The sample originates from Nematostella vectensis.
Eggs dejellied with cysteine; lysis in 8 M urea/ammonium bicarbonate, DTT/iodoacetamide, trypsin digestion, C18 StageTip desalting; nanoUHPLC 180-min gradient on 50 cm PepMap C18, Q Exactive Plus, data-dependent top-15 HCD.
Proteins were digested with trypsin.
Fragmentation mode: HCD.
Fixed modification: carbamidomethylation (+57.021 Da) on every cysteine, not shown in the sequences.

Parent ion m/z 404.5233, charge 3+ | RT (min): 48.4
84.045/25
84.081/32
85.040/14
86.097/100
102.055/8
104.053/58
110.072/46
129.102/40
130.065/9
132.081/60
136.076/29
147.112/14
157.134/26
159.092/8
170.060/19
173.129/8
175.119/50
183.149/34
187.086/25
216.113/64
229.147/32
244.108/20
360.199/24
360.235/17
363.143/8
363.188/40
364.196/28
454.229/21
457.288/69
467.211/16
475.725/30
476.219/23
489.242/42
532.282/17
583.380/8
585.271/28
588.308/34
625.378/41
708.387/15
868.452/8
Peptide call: GWENHVEGQR
Confidence in the match: 99%
Chemical formula: C51H74N18O17
Calculated monoisotopic mass: 1210.5479 Da
Precursor error: +0.1 ppm
Intensity explained: 35%
Protein: Dynein heavy chain, cytoplasmic (NEMVEDRAFT_v1g241316, A7RXA1)
Residues: 678-687
Residues whose order the peaks leave open: G1-W2, E3-N4, G8-Q9
Ions assigned:
175.119,y1+
360.199,y3+
489.242,y4+
588.308,y5+
363.188,y6++
244.108,b2+
475.725,y8-H2O++
476.219,y8-NH3++
216.113,a2+
84.045,E-H2O immonium
102.055,E immonium
110.072,H immonium
159.092,W immonium